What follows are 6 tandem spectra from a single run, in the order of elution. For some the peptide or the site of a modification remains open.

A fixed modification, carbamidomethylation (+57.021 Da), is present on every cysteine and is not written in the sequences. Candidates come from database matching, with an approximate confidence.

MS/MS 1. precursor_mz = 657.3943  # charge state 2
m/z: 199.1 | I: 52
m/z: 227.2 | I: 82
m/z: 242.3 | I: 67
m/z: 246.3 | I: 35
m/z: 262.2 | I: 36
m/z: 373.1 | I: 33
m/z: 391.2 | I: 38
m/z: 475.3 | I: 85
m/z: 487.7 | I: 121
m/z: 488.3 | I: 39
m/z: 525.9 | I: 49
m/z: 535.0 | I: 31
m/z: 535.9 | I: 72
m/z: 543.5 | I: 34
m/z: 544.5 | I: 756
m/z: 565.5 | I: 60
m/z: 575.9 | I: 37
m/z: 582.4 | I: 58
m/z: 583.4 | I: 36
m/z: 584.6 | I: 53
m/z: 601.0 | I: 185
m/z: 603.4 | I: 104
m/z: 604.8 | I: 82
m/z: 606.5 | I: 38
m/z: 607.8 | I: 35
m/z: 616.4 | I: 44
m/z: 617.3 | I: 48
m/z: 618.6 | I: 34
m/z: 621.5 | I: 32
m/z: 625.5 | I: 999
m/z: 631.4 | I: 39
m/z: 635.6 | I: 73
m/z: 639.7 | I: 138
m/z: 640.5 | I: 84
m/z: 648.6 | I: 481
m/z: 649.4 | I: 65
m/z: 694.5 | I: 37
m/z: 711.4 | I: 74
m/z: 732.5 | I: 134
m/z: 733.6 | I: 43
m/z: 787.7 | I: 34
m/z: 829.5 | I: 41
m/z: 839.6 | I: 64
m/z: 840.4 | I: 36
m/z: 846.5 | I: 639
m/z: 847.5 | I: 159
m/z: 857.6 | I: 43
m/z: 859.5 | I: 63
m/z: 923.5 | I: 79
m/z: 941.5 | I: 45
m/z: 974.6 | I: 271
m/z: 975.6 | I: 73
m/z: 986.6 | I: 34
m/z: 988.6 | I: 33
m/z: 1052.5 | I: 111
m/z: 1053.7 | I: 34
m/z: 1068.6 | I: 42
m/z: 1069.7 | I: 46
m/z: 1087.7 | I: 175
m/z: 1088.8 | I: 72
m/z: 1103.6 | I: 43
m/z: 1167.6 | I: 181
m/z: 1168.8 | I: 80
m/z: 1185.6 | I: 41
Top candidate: LLLKNEQTQVK
Estimated confidence: 0.99
Lower-ranked matches: none
Modified residues: none; Elemental formula: C58H104N16O18; Calculated monoisotopic mass: 1312.7715 Da; Mass error: +2.0 ppm; Protein match: von Willebrand factor, type A (NWMN_1321, A0A0H3K8L3); Residues: 27-37
Fragment ions: 246.3: y2; 475.3: y4; 603.4: y5; 732.5: y6; 846.5: y7; 974.6: y8; 487.7: y8 2+; 1087.7: y9; 544.5: y9 2+; 601.0: y10 2+; 227.2: b2; 582.4: b5; 711.4: b6; 839.6: b7; 1068.6: b9; 1167.6: b10; 829.5: y7-NH3; 1069.7: y9-H2O; 565.5: b5-NH3; 694.5: b6-NH3; 648.6: parent-H2O 2+; 733.6: y6 iso1; 840.4: b7 iso1; 847.5: y7 iso1; 975.6: y8 iso1; 1088.8: y9 iso1; 1168.8: b10 iso1

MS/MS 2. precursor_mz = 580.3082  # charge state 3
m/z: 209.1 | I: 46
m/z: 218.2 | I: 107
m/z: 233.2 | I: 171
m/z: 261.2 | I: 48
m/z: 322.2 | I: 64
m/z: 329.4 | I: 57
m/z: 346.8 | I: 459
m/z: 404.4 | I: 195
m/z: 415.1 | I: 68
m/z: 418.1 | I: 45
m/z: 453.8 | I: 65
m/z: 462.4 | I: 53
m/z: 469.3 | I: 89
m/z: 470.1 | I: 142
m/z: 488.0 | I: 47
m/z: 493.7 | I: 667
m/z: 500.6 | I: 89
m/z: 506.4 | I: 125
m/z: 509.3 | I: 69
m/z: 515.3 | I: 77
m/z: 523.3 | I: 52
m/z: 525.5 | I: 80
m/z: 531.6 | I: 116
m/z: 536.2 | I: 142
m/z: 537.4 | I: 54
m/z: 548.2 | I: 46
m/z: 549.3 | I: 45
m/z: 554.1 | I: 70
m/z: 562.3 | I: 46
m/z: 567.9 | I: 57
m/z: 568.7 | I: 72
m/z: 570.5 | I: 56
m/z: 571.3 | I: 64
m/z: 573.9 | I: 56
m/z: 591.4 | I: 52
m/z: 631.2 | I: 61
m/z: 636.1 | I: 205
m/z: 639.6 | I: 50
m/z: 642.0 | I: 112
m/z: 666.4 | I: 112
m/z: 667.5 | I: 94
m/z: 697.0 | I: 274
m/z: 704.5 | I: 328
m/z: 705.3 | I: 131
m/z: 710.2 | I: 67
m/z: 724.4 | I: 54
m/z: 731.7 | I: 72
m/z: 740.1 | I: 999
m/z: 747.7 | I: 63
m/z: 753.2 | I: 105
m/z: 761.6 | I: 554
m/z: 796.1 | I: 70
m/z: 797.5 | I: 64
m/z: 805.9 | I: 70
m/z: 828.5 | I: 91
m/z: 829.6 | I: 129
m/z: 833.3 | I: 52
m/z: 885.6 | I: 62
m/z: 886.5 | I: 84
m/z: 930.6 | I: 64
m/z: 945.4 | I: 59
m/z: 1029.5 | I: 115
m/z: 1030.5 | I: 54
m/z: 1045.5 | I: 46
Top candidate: FIAHIKPVQNEDEAK
Estimated confidence: 0.99
Lower-ranked matches: none
Modified residues: none; Elemental formula: C78H123N21O24; Calculated monoisotopic mass: 1737.9050 Da; Mass error: -1.3 ppm; Protein match: Uncharacterized protein (NWMN_0717, A0A0H3KF48); Residues: 23-37
Fragment ions: 218.2: y2; 462.4: y4; 705.3: y6; 833.3: y7; 1029.5: y9; 515.3: y9 2+; 636.1: y11 2+; 704.5: y12 2+; 470.1: y12 3+; 740.1: y13 2+; 493.7: y13 3+; 261.2: b2; 469.3: b4; 404.4: b7 2+; 453.8: b8 2+; 639.6: b11 2+; 697.0: b12 2+; 761.6: b13 2+; 506.4: y9-H2O 2+; 233.2: a2; 531.6: y14 3+ or b14 3+; 1030.5: y9 iso1

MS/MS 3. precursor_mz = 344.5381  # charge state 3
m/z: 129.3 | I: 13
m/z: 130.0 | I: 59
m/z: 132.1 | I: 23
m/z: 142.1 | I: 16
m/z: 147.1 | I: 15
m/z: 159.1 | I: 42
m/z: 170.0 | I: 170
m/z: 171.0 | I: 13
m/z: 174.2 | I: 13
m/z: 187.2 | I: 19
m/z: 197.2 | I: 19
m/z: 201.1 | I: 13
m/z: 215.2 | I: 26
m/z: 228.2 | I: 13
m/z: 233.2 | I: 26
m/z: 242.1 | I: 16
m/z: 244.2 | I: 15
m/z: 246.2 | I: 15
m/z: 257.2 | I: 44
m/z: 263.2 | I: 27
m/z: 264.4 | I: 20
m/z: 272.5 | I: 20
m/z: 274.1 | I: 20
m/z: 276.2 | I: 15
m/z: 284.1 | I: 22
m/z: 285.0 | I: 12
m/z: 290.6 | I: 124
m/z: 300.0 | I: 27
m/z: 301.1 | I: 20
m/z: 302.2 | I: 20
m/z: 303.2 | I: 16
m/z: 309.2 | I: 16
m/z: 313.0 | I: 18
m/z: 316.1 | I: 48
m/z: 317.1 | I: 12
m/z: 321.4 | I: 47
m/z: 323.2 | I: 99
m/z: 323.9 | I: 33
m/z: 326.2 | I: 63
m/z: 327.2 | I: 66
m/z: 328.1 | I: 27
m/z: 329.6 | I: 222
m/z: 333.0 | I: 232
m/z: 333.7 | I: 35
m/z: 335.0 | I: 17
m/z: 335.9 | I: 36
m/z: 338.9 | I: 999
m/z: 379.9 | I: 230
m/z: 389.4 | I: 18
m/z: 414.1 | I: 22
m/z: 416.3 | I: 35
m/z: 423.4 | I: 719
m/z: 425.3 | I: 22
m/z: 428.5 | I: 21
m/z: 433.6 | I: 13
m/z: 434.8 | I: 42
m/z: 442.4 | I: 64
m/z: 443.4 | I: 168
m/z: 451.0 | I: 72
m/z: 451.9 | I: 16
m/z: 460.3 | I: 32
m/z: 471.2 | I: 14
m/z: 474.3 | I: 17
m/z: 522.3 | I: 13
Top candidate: WSITQLRK
Estimated confidence: 0.65
Lower-ranked matches: WSITQIRK 0.35
Leucine and isoleucine cannot be told apart here.
Fragment ions under the best match: 416.3: y3; 323.2: y5 2+; 379.9: y6 2+; 423.4: y7 2+; 274.1: b2; 443.4: b7 2+; 338.9: parent-H2O 3+

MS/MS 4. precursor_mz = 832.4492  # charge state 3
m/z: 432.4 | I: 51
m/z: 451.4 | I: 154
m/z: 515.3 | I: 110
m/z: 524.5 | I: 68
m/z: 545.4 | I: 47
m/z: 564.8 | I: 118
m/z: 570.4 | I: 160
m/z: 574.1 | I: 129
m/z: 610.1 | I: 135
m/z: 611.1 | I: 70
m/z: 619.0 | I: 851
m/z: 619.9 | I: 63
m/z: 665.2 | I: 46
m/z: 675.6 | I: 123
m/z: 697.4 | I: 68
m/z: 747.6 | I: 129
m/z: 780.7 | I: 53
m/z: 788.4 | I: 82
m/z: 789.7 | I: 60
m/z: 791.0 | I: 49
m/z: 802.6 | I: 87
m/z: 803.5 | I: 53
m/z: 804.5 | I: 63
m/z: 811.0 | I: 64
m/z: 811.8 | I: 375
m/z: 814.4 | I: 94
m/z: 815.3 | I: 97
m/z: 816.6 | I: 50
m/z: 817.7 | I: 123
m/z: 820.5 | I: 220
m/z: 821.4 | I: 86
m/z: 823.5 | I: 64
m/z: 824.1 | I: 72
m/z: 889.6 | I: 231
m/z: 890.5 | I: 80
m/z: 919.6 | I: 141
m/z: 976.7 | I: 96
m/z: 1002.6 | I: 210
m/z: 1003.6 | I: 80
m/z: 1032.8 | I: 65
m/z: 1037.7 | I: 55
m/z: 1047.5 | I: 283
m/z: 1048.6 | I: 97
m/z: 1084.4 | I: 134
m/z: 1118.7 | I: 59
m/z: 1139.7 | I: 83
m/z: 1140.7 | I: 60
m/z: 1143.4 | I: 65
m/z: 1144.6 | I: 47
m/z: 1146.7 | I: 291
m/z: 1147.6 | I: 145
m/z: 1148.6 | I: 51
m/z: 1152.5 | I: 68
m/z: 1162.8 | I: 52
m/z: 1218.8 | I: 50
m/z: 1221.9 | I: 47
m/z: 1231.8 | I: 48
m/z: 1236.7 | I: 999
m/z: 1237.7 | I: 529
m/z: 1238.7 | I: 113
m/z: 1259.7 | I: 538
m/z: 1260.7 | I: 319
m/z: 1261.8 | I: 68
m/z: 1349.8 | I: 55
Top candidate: RGDYLGGTVQVIPHITNEIKER
Estimated confidence: 0.99
Lower-ranked matches: none
Modified residues: none; Elemental formula: C109H179N33O34; Calculated monoisotopic mass: 2494.3292 Da; Mass error: -1.4 ppm; Protein match: CTP synthase (pyrG, A6QIX1); Residues: 104-125
Fragment ions: 432.4: y3; 545.4: y4; 788.4: y6; 889.6: y7; 1002.6: y8; 1139.7: y9; 1236.7: y10; 619.0: y10 2+; 1349.8: y11; 675.6: y11 2+; 1084.4: y19 2+; 820.5: b8; 919.6: b9; 1047.5: b10; 524.5: b10 2+; 1146.7: b11; 574.1: b11 2+; 1259.7: b12; 747.6: b14 2+; 1032.8: b19 2+; 1218.8: y10-H2O; 564.8: b11-H2O 2+; 570.4: y9 2+ or b16 3+; 821.4: b8 iso1; 890.5: y7 iso1; 1003.6: y8 iso1; 1048.6: b10 iso1; 1140.7: y9 iso1; 1147.6: b11 iso1; 1237.7: y10 iso1; 1260.7: b12 iso1

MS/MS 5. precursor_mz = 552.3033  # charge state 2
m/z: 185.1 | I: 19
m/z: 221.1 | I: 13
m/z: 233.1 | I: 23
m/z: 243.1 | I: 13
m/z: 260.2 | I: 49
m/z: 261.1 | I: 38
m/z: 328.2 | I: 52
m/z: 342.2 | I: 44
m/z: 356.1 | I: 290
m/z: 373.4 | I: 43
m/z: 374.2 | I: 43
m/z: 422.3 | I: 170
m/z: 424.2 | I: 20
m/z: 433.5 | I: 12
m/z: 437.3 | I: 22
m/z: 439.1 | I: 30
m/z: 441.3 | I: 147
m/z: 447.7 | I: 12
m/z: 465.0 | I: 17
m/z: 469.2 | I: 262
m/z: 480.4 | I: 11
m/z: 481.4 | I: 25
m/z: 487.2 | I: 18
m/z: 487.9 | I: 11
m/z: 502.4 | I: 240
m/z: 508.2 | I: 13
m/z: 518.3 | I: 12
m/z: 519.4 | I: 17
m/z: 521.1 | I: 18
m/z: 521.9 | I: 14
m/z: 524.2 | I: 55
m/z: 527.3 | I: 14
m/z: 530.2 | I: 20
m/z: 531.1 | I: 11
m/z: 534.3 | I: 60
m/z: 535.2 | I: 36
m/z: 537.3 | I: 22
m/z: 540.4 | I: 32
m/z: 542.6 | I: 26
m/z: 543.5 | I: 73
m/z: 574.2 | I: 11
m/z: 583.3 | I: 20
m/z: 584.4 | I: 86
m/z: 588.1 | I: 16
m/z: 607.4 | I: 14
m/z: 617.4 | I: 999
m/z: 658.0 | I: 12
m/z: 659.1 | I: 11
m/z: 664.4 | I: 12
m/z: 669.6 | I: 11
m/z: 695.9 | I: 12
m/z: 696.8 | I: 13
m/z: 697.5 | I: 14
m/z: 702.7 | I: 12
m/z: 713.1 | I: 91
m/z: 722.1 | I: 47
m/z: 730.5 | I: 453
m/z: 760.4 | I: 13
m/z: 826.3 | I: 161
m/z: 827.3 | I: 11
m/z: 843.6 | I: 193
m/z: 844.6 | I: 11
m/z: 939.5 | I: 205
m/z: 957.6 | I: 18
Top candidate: EMLLDELIK
Estimated confidence: 0.99
Lower-ranked matches: none
Modified residues: none; Elemental formula: C49H86N10O16S; Calculated monoisotopic mass: 1102.5944 Da; Mass error: -2.1 ppm; Protein match: Phage PVL protein (NWMN_0281, A0A0H3K616); Residues: 8-16
Fragment ions: 260.2: y2; 373.4: y3; 502.4: y4; 617.4: y5; 730.5: y6; 843.6: y7; 422.3: y7 2+; 261.1: b2; 374.2: b3; 356.1: b3-H2O; 469.2: b4-H2O; 584.4: b5-H2O; 826.3: b7-H2O; 939.5: b8-H2O; 233.1: a2; 543.5: parent-H2O 2+; 827.3: b7-H2O iso1

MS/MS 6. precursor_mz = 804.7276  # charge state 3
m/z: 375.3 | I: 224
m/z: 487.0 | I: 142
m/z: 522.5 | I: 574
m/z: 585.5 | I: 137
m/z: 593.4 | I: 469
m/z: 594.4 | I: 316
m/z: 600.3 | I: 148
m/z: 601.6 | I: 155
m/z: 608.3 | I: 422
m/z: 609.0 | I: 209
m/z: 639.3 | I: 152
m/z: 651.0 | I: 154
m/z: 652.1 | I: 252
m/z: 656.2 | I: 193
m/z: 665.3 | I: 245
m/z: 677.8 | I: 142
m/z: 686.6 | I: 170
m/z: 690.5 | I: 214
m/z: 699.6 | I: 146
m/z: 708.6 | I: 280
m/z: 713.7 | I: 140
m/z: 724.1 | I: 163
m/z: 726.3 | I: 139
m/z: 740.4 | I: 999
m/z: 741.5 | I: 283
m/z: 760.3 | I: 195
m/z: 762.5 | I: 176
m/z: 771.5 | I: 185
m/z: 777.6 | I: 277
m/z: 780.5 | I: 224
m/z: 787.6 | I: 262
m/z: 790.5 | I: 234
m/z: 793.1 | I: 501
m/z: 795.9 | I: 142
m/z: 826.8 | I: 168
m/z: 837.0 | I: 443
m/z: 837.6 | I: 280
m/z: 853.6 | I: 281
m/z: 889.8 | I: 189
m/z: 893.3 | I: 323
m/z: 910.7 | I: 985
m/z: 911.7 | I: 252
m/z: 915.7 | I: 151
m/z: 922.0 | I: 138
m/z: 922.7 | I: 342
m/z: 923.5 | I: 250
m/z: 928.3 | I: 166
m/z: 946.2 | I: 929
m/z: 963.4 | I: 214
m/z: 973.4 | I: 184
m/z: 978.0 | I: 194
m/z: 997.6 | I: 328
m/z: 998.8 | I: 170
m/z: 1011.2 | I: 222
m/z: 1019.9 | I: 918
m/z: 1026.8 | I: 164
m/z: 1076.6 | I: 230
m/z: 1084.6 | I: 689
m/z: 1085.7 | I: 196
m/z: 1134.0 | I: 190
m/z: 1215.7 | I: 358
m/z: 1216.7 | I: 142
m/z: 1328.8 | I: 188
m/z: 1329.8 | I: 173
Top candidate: DATQAEKDINEISSGIFAFNNK
Estimated confidence: 0.99
Lower-ranked matches: none
Modified residues: none; Elemental formula: C104H162N28O38; Calculated monoisotopic mass: 2411.1605 Da; Mass error: +0.2 ppm; Protein match: Bifunctional protein GlmU (glmU, Q99WA4); Residues: 157-178
Fragment ions: 375.3: y3; 522.5: y4; 593.4: y5; 740.4: y6; 853.6: y7; 997.6: y9; 1084.6: y10; 777.6: y14 2+; 963.4: y17 2+; 487.0: b9 2+; 1215.7: b11; 608.3: b11 2+; 1328.8: b12; 708.6: b13 2+; 780.5: b15 2+; 837.0: b16 2+; 946.2: b18 2+; 1019.9: b19 2+; 1076.6: b20 2+; 1134.0: b21 2+; 699.6: b13-H2O 2+; 771.5: b15-H2O 2+; 910.7: b17 2+ or y8; 741.5: y6 iso1; 998.8: y9 iso1; 1085.7: y10 iso1; 1216.7: b11 iso1; 1329.8: b12 iso1

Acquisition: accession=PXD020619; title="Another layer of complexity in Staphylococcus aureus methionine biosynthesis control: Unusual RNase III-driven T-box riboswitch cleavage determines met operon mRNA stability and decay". Biological source: Staphylococcus aureus subsp. aureus str. Newman. The sample: strain: Newman; material: cells; medium: chemically defined medium without methionine; treatment: methionine addition after methionine deprivation; dose: 10 mM methionine; time: 240 min after methionine addition; method: Orbitrap Elite, label-free. The proteins had been digested by trypsin. The data were collected using CID fragmentation. Fragment m/z values are accurate only to about 0.5.